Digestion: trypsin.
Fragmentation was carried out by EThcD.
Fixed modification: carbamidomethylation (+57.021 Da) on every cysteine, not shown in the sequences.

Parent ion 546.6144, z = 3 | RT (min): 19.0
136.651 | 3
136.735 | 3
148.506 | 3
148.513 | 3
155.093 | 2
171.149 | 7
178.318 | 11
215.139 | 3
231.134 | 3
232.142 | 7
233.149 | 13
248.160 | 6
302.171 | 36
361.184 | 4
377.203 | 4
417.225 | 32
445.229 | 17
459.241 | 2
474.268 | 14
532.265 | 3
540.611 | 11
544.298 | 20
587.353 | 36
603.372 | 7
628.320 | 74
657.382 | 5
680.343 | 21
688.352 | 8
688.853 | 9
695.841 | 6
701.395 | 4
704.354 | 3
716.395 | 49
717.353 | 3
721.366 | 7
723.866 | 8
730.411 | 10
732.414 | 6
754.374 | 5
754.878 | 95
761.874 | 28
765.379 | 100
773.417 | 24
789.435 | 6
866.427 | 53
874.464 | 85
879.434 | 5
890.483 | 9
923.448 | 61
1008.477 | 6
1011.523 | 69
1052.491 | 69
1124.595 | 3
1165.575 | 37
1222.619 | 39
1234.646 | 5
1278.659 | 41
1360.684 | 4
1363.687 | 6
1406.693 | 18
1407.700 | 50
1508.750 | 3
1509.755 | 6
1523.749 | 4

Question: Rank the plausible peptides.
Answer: VYHNPHTGELIETK (confidence 99%)

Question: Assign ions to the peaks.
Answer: 765.379 (c6); 754.878 (c13++); 874.464 (z8); 628.320 (c5); 1011.523 (z9); 1052.491 (c9); 923.448 (c8); 866.427 (c7); 1407.700 (c12); 716.395 (z6); 1278.659 (c11); 1222.619 (z11); 1165.575 (c10); 587.353 (z5); 417.225 (c3); 761.874 (z13++); 773.417 (z7); 680.343 (z12++); 1406.693 (c12-H); 474.268 (z4); 233.149 (z2+H); 540.611 (prec-H2O+++); 688.853 (y12++ M+1); 890.483 (y8); 688.352 (y12++); 232.142 (z2); 603.372 (y5); 732.414 (y6); 248.160 (y2); 789.435 (y7); 695.841 (b12++); 1360.684 (z12+H); 361.184 (z3); 1523.749 (z13+H); 377.203 (y3); 231.134 (y2-NH3); 704.354 (c12++); 1508.750 (c13); 1124.595 (y10); 459.241 (y12+++)